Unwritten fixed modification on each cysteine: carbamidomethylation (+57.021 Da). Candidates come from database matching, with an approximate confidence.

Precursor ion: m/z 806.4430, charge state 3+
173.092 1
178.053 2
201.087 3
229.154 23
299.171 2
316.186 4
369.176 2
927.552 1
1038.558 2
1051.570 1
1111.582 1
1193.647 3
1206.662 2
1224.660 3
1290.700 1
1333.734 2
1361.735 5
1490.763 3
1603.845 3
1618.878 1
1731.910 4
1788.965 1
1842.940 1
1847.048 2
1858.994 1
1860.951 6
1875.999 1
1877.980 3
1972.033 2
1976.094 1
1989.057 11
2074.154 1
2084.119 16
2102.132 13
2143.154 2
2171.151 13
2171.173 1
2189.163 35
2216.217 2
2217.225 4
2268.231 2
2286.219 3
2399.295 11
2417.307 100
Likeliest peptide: AELQEGARQKLHELQEKLSPL
Est. probability: 0.99
Molecular formula: C105H177N31O34
Monoisotopic mass: 2416.3074 Da
Mass error: -0.1 ppm
Intensity explained: 89%
Bond coverage: 14 of 20
Precursor neutral mass: 2416.307 Da
Order not fixed by the main ion series: A1-E2, L3-Q4, G6-K10
Peaks accounted for:
173.092 1 a2
178.053 2 none
201.087 3 b2
229.154 23 y2
299.171 2 none
316.186 4 y3
369.176 2 none
927.552 1 y8
1038.558 2 none
1051.570 1 b18 2+
1111.582 1 b10
1193.647 3 y10
1206.662 2 b11-H2O
1224.660 3 b11
1290.700 1 none
1333.734 2 a12
1361.735 5 b12
1490.763 3 b13
1603.845 3 b14
1618.878 1 none
1731.910 4 b15
1788.965 1 none
1842.940 1 b16-H2O
1847.048 2 y16
1858.994 1 none
1860.951 6 b16
1875.999 1 none
1877.980 3 none
1972.033 2 b17-NH3
1976.094 1 y17
1989.057 11 b17
2074.154 1 none
2084.119 16 b18-H2O
2102.132 13 b18
2143.154 2 none
2171.151 13 b19-H2O
2171.173 1 none
2189.163 35 b19
2216.217 2 none
2217.225 4 y19
2268.231 2 none
2286.219 3 b20
2399.295 11 none
2417.307 100 parent

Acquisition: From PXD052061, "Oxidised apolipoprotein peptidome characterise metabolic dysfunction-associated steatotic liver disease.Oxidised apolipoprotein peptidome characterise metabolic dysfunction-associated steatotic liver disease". The sample originates from Homo sapiens. Protease digestion: not performed. Note that the instrument was Q Exactive.